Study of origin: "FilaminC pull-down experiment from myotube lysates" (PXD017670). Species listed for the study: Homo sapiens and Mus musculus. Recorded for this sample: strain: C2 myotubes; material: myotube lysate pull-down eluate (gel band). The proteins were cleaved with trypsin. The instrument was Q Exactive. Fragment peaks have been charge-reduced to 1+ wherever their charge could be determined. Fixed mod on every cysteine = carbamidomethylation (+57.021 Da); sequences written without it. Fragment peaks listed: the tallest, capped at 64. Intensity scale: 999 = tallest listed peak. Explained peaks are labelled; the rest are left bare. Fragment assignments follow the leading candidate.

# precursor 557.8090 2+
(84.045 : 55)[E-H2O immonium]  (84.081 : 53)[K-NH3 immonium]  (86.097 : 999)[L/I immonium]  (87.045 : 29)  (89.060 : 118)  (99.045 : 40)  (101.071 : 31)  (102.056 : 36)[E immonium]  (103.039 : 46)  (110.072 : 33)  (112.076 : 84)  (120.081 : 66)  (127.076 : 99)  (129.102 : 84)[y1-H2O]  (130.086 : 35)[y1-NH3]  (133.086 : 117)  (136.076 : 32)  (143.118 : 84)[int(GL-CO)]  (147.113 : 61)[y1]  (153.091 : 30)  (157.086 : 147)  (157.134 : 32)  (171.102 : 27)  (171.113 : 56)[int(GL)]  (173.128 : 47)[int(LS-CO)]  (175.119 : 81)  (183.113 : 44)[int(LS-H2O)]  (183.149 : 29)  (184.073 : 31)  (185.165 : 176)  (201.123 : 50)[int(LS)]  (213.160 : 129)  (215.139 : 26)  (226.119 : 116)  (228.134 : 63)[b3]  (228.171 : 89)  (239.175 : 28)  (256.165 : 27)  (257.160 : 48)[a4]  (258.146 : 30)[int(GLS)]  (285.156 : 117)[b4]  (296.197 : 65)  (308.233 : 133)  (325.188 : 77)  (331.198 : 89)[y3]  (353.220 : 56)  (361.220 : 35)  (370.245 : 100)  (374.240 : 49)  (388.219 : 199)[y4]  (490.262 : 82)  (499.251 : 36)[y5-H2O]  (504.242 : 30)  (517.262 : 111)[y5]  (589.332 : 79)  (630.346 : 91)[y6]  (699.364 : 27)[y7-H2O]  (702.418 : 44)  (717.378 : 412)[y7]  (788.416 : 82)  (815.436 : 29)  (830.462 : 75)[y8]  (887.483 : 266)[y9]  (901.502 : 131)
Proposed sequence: GGLGLSIEGPSK 0.99
Modified residues: none
Precursor neutral mass: 1113.603 Da
Specificity: one end was not made by the enzyme
Order taken from the database: G1-L3, P10-S11